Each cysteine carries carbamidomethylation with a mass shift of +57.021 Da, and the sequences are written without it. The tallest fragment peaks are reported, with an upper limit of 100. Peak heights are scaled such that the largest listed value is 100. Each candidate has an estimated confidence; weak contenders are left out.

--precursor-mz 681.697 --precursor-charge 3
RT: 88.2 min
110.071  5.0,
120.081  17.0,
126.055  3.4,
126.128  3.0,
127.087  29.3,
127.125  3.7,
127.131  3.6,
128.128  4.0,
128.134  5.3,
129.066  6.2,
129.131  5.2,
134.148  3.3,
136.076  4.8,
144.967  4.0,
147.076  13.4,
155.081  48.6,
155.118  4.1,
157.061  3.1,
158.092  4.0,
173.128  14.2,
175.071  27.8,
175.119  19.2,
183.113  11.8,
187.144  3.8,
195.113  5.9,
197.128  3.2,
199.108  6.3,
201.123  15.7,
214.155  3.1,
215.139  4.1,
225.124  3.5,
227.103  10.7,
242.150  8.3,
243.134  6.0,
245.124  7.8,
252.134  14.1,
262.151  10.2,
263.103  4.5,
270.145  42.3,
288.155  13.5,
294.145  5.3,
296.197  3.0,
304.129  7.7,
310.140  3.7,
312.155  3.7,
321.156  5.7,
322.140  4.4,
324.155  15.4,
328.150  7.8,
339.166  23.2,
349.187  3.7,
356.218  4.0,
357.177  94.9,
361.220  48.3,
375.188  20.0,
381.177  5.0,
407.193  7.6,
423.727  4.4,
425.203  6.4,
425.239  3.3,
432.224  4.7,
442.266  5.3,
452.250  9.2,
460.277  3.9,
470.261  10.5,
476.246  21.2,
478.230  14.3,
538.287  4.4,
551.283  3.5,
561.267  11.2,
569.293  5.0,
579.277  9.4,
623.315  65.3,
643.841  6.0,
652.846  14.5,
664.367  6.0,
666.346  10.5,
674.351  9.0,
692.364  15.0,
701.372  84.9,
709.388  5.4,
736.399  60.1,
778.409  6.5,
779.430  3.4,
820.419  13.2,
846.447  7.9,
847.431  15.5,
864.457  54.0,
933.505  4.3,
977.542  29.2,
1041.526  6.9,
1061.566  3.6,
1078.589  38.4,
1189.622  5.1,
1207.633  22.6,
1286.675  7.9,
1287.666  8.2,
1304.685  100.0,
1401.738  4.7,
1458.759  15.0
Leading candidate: SSISIPGPPETLQIFDVSR, confident, 99%
Modifications: none
Elemental formula: C91H147N23O30
Explained intensity: 84%
Backbone bonds with an ion: 17 of 18
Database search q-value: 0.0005
Protein's organism: Mus musculus
Residues whose order the peaks leave open: none
Assigned peaks: [(120.081, "imm(F)"), (127.087, "int PG-CO"), (147.076, "a2"), (155.081, "int PG"), (157.061, "b2-H2O"), (158.092, "y1-NH3"), (173.128, "int SI-CO"), (175.071, "b2"), (175.119, "y1"), (183.113, "int SI-H2O"), (187.144, "int TL-CO"), (195.113, "int PP"), (197.128, "int TL-H2O"), (199.108, "int PE-CO"), (201.123, "int SI"), (214.155, "int LQ-CO"), (215.139, "int TL"), (227.103, "int PE"), (242.150, "int LQ"), (245.124, "y2-NH3"), (252.134, "int PGP"), (262.151, "y2"), (263.103, "int FD"), (270.145, "b3-H2O"), (288.155, "b3"), (310.140, "int PET-H2O"), (324.155, "int PPE"), (328.150, "int PET"), (349.187, "int PGPP"), (357.177, "b4-H2O"), (361.220, "y3"), (375.188, "b4"), (381.177, "int GPPE"), (423.727, "y7-H2O^2+"), (425.203, "int PPET"), (470.261, "b5-H2O"), (476.246, "y4"), (478.230, "int PGPPE"), (538.287, "int PPETL"), (569.293, "int PETLQ"), (579.277, "int PGPPET"), (623.315, "y5"), (643.841, "y11-H2O^2+"), (652.846, "y11^2+"), (666.346, "int PPETLQ"), (692.364, "y12-H2O^2+"), (701.372, "y12^2+"), (736.399, "y6"), (778.409, "y14^2+"), (846.447, "y7-H2O"), (847.431, "y7-NH3"), (864.457, "y7"), (977.542, "y8"), (1061.566, "y9-NH3"), (1078.589, "y9"), (1189.622, "y10-H2O"), (1207.633, "y10"), (1286.675, "y11-H2O"), (1287.666, "y11-NH3"), (1304.685, "y11"), (1401.738, "y12"), (1458.759, "y13")]

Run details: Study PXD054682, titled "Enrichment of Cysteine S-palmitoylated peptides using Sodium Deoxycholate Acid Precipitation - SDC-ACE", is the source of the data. Species in the dataset: Acyrthosiphon pisum and Mus musculus. Proteins were cut into peptides with trypsin. These are HCD spectra.